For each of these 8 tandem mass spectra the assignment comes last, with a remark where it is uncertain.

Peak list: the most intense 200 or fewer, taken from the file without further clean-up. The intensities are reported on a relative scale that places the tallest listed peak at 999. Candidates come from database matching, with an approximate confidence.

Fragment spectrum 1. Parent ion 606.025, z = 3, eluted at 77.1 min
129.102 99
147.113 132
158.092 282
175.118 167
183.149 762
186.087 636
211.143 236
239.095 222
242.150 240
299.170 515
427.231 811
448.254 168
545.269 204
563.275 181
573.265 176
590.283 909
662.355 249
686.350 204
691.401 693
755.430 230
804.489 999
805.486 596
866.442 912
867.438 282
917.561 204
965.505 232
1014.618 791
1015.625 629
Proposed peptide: (cam)-GALQYLVPILTQTLTK
Reliability: 75%
Peak assignments: 147.113 y1, 691.401 y6, 804.489 y7, 917.561 y8, 1014.618 y9, 186.087 b2, 299.170 b3, 427.231 b4, 590.283 b5, 129.102 y1-18, 573.265 b5-17, 686.350 b6-17, 158.092 a2, 183.149 internal PI-28, 211.143 internal PI, 242.150 internal LQ, 805.486 y7 M+1, 1015.625 y9 M+1

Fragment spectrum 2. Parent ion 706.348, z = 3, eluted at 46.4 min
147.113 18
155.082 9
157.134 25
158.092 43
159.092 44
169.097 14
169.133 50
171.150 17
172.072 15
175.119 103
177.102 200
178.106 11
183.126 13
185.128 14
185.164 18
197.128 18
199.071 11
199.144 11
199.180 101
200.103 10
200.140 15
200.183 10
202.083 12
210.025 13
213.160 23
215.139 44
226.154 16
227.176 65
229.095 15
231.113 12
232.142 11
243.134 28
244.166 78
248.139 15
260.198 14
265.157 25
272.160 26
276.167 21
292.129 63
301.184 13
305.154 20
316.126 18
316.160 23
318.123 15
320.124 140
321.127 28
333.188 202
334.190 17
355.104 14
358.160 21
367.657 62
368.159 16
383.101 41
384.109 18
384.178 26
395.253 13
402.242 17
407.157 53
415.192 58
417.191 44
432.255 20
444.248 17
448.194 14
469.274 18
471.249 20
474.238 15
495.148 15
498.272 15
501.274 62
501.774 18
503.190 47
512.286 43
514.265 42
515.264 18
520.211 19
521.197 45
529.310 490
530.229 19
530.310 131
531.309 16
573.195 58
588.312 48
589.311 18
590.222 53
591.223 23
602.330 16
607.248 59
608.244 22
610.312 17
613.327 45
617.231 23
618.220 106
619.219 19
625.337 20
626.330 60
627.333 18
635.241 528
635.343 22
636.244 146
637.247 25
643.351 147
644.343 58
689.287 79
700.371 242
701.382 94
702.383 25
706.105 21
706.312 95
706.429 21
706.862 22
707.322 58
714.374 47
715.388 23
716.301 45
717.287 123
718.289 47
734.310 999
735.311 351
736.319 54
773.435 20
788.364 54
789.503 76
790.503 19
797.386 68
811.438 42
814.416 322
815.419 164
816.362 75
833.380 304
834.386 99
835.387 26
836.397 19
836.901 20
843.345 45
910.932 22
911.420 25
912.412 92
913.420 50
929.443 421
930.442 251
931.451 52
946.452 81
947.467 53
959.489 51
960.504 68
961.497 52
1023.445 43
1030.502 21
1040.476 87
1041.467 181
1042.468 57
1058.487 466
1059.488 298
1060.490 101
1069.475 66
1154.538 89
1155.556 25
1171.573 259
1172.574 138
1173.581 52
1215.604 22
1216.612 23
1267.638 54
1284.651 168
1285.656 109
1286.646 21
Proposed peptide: (cam)-FDSNNVVLIEDNGNPVGTR
Reliability: 45%
Not ruled out: FD(cam)SNNVVLIEDNGNPVGTR 25%
The fragments leave the site open.
Peak assignments for the first candidate: 175.119 y1, 276.167 y2, 333.188 y3, 432.255 y4, 529.310 y5, 265.157 y5^2, 643.351 y6, 700.371 y7, 814.416 y8, 929.443 y9, 1058.487 y10, 1171.573 y11, 1284.651 y12, 320.124 b2, 407.157 b3, 521.197 b4, 635.241 b5, 734.310 b6, 833.380 b7, 158.092 y1-17, 316.160 y3-17, 512.286 y5-17, 625.337 y6-18, 626.330 y6-17, 797.386 y8-17, 912.412 y9-17, 1040.476 y10-18, 1041.467 y10-17, 1154.538 y11-17, 1267.638 y12-17, 503.190 b4-18, 617.231 b5-18, 618.220 b5-17, 716.301 b6-18, 717.287 b6-17, 177.102 a1, 292.129 a2, 607.248 a5, 706.312 a6, 169.133 internal PV-28, 171.150 internal VV-28, 172.072 internal NG, 185.164 internal VL-28, 197.128 internal PV, 199.144 internal VV, 199.180 internal LI-28, 202.083 internal SN, 213.160 internal VL, 215.139 internal IE-28, 227.176 internal LI, 229.095 internal NN, 243.134 internal IE, 316.126 internal SNN, 358.160 internal IED, 415.192 internal SNNV, 178.106 a1 M+1, 200.183 internal LI-28 M+1, 321.127 b2 M+1, 334.190 y3 M+1, 530.310 y5 M+1, 531.309 y5 M+2, 619.219 b5-17 M+1, 627.333 y6-17 M+1, 636.244 b5 M+1, 637.247 b5 M+2, 707.322 a6 M+1, 718.289 b6-17 M+1, 735.311 b6 M+1, 736.319 b6 M+2, 815.419 y8 M+1, 834.386 b7 M+1, 835.387 b7 M+2, 836.397 b7 M+3, 913.420 y9-17 M+1, 930.442 y9 M+1, 931.451 y9 M+2, 1042.468 y10-17 M+1, 1059.488 y10 M+1, 1060.490 y10 M+2, 1172.574 y11 M+1, 1173.581 y11 M+2, 1285.656 y12 M+1

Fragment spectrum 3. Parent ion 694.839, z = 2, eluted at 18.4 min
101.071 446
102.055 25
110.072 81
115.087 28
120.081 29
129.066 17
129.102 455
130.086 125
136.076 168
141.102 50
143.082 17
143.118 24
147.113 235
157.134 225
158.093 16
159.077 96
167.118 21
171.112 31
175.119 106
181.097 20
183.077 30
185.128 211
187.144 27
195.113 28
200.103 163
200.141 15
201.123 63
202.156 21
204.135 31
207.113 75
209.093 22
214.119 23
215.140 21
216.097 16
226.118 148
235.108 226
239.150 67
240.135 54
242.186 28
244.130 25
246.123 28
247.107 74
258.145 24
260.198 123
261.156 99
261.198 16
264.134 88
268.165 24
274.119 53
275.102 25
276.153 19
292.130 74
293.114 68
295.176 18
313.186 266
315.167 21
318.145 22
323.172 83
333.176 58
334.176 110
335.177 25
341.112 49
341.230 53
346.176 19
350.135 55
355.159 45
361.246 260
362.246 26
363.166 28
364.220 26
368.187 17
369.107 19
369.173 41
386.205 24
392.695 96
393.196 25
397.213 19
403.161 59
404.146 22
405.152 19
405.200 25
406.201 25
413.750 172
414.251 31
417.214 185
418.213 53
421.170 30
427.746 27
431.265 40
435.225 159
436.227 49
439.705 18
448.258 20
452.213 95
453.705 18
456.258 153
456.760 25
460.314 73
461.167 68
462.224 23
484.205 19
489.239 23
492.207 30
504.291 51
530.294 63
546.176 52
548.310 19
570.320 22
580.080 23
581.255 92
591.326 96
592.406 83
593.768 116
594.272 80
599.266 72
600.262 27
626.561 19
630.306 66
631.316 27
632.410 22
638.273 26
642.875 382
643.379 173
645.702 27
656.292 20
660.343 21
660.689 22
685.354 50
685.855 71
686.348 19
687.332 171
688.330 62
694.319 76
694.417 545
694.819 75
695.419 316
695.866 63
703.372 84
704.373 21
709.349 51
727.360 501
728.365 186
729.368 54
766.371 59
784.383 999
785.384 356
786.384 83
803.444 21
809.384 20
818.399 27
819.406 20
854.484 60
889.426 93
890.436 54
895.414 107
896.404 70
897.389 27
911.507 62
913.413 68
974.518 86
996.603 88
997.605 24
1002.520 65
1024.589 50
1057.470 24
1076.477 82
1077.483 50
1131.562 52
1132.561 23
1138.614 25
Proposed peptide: LAQYEPPQEE(cam)K
Reliability: 70%
Peak assignments: 147.113 y1, 333.176 y2, 462.224 y3, 687.332 y5, 784.383 y6, 392.695 y6^2, 1076.477 y8, 185.128 b2, 313.186 b3, 129.102 y1-18, 130.086 y1-17, 315.167 y2-18, 766.371 y6-18, 895.414 y7-18, 896.404 y7-17, 593.768 y9-18^2, 167.118 b2-18, 295.176 b3-18, 157.134 a2, 323.172 internal PPQ, 355.159 internal PQE, 363.166 internal AQY, 403.161 internal QYE-18, 421.170 internal QYE, 452.213 internal EPPQ, 492.207 internal AQYE, 638.273 internal PPQEE(cam), 101.071 imm. Q, 102.055 imm. E, 136.076 imm. Y, 393.196 y6^2 M+1, 594.272 y9-18^2 M+1, 688.330 y5 M+1, 785.384 y6 M+1, 786.384 y6 M+2, 1077.483 y8 M+1

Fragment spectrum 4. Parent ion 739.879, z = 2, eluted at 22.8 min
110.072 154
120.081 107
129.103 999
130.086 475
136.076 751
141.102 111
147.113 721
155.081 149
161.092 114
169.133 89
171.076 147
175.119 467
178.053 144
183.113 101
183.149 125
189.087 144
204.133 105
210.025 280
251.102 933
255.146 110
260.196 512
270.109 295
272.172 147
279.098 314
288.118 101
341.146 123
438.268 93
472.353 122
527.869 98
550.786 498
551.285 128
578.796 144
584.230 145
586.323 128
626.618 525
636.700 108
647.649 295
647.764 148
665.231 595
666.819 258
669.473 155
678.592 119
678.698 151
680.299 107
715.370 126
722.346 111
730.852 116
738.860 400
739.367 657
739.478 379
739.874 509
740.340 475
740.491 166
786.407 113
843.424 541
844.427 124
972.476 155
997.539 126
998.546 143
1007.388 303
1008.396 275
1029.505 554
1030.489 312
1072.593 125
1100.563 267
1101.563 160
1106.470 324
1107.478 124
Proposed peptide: DYQDNK(cam)ADVILK
Reliability: 35%
Not ruled out: DYQD(cam)NKADVILK 20%; DYQDNKAD(cam)VILK 15%
The fragments leave the site open.
Peak assignments for the first candidate: 147.113 y1, 260.196 y2, 472.353 y4, 1072.593 y9, 279.098 b2, 1007.388 b8, 1106.470 b9, 666.819 b11^2, 129.103 y1-18, 130.086 y1-17, 251.102 a2, 739.874 parent^2, 136.076 imm. Y, 1008.396 b8 M+1, 1107.478 b9 M+1

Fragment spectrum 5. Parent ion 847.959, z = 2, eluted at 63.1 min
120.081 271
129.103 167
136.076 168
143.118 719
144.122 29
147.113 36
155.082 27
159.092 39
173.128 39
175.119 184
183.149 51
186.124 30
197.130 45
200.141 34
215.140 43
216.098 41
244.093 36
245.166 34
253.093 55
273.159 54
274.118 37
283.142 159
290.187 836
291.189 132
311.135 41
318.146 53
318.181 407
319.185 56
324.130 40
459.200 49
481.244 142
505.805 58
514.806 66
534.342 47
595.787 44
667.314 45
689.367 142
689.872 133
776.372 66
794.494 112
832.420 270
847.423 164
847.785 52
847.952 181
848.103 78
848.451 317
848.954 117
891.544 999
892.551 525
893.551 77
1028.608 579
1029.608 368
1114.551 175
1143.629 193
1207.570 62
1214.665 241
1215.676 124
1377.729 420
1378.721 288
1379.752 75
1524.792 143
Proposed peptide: (cam)-LFYADHPFIFLVR
Reliability: 85%
Peak assignments: 175.119 y1, 534.342 y4, 794.494 y6, 891.544 y7, 1028.608 y8, 514.806 y8^2, 1143.629 y9, 1214.665 y10, 1377.729 y11, 689.367 y11^2, 1524.792 y12, 318.181 b2, 481.244 b3, 667.314 b5, 143.118 a1, 290.187 a2, 847.952 parent^2, 253.093 internal DH, 324.130 internal ADH, 120.081 imm. F, 136.076 imm. Y, 144.122 a1 M+1, 291.189 a2 M+1, 319.185 b2 M+1, 689.872 y11^2 M+1, 848.451 parent^2 M+1, 848.954 parent^2 M+2, 892.551 y7 M+1, 893.551 y7 M+2, 1029.608 y8 M+1, 1215.676 y10 M+1, 1378.721 y11 M+1

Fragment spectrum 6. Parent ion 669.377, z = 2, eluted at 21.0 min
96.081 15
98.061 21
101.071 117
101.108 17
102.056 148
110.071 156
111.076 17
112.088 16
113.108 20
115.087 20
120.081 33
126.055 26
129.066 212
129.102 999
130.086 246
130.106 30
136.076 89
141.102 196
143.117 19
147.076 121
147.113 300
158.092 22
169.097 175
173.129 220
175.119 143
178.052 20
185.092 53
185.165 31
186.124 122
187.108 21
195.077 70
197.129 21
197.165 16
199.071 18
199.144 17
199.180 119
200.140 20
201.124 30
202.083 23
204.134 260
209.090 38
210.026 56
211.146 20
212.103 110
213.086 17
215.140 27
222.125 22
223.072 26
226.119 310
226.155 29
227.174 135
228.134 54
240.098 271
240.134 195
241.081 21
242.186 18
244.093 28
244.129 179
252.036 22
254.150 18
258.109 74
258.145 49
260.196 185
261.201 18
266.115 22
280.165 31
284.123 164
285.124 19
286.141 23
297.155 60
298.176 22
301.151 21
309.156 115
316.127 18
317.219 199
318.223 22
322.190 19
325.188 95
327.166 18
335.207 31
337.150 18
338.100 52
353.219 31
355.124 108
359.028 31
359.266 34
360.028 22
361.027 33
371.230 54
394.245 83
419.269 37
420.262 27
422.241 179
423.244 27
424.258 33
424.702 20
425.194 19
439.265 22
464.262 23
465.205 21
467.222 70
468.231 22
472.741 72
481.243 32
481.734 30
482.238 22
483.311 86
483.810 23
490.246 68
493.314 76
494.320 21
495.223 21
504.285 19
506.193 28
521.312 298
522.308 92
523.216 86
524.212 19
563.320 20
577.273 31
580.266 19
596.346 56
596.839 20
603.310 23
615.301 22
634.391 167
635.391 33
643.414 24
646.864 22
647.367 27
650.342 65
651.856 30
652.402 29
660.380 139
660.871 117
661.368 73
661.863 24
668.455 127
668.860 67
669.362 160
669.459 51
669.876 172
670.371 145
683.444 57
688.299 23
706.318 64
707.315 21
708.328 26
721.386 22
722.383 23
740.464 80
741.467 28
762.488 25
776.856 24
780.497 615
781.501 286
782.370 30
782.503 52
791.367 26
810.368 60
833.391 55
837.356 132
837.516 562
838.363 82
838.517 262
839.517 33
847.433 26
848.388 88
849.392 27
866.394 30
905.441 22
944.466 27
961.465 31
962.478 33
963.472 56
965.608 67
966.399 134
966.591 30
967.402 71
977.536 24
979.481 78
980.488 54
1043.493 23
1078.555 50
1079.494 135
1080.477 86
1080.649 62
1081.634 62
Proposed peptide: EQDK(cam)PPNLVLK
Reliability: 70%
Peak assignments: 147.113 y1, 260.196 y2, 359.266 y3, 683.444 y6, 780.497 y7, 965.608 y8, 483.311 y8^2, 1080.649 y9, 258.109 b2, 866.394 b7, 979.481 b8, 490.246 b8^2, 1078.555 b9, 129.102 y1-18, 130.086 y1-17, 242.186 y2-18, 596.346 y10-17^2, 240.098 b2-18, 241.081 b2-17, 355.124 b3-18, 848.388 b7-18, 424.702 b7-18^2, 425.194 b7-17^2, 961.465 b8-18, 481.243 b8-18^2, 481.734 b8-17^2, 102.056 a1, 660.380 parent-18^2, 660.871 parent-17^2, 309.156 internal PPN, 325.188 internal PNL, 422.241 internal PPNL, 424.258 internal PNLV, 634.391 internal PPNLVL, 101.071 imm. Q, 101.108 imm. K, 130.106 y1-18 M+1, 261.201 y2 M+1, 423.244 internal PPNL M+1, 482.238 b8-17^2 M+1, 483.810 y8^2 M+1, 635.391 internal PPNLVL M+1, 661.368 parent-17^2 M+1, 781.501 y7 M+1, 782.503 y7 M+2, 849.392 b7-18 M+1, 980.488 b8 M+1

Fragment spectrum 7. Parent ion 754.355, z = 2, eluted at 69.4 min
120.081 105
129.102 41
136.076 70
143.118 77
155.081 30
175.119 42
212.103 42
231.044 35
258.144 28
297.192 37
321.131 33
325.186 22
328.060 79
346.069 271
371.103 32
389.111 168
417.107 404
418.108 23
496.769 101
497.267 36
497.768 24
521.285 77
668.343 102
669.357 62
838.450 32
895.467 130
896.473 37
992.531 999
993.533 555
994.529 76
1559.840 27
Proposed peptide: C(pyrocam)SDAVPGGLFGFAAR
Reliability: 75%
Peak assignments: 175.119 y1, 521.285 y5, 668.343 y6, 838.450 y8, 895.467 y9, 992.531 y10, 496.769 y10^2, 231.044 b2, 346.069 b3, 417.107 b4, 328.060 b3-18, 389.111 a4, 155.081 internal PG, 212.103 internal PGG, 325.186 internal AVPG, 120.081 imm. F, 418.108 b4 M+1, 497.267 y10^2 M+1, 497.768 y10^2 M+2, 896.473 y9 M+1, 993.533 y10 M+1, 994.529 y10 M+2

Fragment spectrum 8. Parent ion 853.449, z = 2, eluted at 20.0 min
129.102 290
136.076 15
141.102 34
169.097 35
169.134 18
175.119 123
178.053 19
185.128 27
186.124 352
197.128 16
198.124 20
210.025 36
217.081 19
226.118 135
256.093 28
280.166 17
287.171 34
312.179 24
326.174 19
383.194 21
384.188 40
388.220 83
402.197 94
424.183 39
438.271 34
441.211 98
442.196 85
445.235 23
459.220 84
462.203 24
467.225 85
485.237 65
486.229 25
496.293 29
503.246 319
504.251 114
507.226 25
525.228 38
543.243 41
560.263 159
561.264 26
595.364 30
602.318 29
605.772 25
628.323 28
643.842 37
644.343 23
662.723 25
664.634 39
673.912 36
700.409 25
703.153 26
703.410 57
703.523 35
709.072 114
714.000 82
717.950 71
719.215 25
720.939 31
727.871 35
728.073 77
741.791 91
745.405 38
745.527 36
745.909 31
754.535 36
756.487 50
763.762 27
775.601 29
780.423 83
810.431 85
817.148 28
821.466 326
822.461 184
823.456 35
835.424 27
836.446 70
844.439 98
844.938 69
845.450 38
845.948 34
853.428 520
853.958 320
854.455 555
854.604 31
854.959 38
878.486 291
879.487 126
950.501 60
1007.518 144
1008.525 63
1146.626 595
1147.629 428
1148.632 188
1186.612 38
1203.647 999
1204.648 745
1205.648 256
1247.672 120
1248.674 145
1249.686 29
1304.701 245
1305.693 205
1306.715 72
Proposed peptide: DTGKTPVEPE(cam)VAIHR
Reliability: 40%
Not ruled out: DTGKTPVE(cam)PEVAIHR 30%
The fragments leave the site open.
Peak assignments for the first candidate: 175.119 y1, 312.179 y2, 496.293 y4, 595.364 y5, 878.486 y7, 1007.518 y8, 1203.647 y10, 602.318 y10^2, 1304.701 y11, 745.405 y13^2, 217.081 b2, 402.197 b4, 503.246 b5, 1186.612 y10-17, 643.842 y11-18^2, 256.093 b3-18, 384.188 b4-18, 485.237 b5-18, 486.229 b5-17, 844.439 parent-18^2, 287.171 internal TGK, 388.220 internal TGKT, 504.251 b5 M+1, 644.343 y11-18^2 M+1, 745.909 y13^2 M+1, 844.938 parent-18^2 M+1, 879.487 y7 M+1, 1008.525 y8 M+1, 1204.648 y10 M+1, 1205.648 y10 M+2

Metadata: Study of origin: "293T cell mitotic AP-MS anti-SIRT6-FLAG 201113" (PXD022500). Taxon: Homo sapiens. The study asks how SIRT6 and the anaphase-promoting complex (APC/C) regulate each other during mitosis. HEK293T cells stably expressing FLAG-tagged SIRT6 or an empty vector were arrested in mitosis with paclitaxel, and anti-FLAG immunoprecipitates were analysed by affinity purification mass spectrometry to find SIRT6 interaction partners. Sample conditions: strain: HEK293T; material: cells; treatment: paclitaxel (mitotic arrest); time: mitosis; medium: DMEM with 10% fetal bovine serum; extract: anti-FLAG immunoprecipitation, in-gel digest. Protease used: trypsin. Mass spectrometer Q Exactive HF, fragmentation HCD.